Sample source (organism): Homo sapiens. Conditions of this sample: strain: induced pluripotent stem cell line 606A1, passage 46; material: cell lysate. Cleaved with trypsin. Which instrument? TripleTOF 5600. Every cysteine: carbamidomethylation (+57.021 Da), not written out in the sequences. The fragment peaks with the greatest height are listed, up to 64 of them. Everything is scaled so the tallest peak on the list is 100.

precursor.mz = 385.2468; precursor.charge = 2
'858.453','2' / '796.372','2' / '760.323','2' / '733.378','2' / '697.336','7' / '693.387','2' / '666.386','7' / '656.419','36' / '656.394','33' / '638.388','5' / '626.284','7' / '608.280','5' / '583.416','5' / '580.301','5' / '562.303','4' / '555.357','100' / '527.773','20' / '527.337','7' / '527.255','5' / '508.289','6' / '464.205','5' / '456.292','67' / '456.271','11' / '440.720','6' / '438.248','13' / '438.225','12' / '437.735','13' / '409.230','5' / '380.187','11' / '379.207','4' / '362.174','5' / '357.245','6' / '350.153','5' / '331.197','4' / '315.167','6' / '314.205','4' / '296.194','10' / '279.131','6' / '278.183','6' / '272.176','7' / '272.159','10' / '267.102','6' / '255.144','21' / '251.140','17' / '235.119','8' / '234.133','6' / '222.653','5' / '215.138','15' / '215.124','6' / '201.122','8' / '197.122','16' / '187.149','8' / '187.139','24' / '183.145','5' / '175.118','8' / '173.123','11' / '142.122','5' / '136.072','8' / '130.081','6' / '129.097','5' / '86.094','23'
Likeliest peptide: ITVALPR, 0.98
Elemental formula: C35H64N10O9
Matched intensity: 46%
Bonds covered: 5 of 6
Order not fixed by the main ion series: A4-L5
What each peak is: 86.09 = imm. L/I; 175.12 = y1+; 201.12 = int(TV); 215.14 = b2+; 255.14 = y2-NH3+; 272.16 = int(TVA); 272.18 = y2+; 278.18 = y5++; 296.19 = b3-H2O+; 314.21 = b3+; 456.29 = y4+; 555.36 = y5+; 638.39 = y6-H2O+; 656.39 = y6+